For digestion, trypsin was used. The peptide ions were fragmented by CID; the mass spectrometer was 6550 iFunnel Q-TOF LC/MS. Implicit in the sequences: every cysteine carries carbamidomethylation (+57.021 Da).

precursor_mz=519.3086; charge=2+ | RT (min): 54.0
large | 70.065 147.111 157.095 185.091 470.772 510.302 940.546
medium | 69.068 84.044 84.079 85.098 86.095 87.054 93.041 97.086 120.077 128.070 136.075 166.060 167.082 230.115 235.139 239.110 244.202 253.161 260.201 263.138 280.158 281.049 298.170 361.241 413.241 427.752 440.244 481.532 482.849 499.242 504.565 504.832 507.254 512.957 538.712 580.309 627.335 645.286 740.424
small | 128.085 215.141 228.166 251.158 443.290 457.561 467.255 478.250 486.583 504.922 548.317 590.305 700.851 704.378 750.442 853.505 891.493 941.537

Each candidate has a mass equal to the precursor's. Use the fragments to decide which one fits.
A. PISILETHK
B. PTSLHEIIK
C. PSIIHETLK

PSIIHETLK, labeled C. Matches (b and y ions) = 7 for A, 5 for B and 12 for C.

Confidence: 0.90
Peaks accounted for:
Imm-P 70.07
b2 185.09
y1 147.11
y8(2+) 470.77
p-H2O(2+) 510.30
y8 940.55
a2 157.10
b3 298.17
Imm-K-NH3 84.08
y5 627.34
Imm-L/I 86.10
y2 260.20
b2-H2O 167.08
y6 740.42
y3 361.24
b3-H2O 280.16
Imm-E-H2O 84.04
b8 891.49
b5 548.32
y7 853.51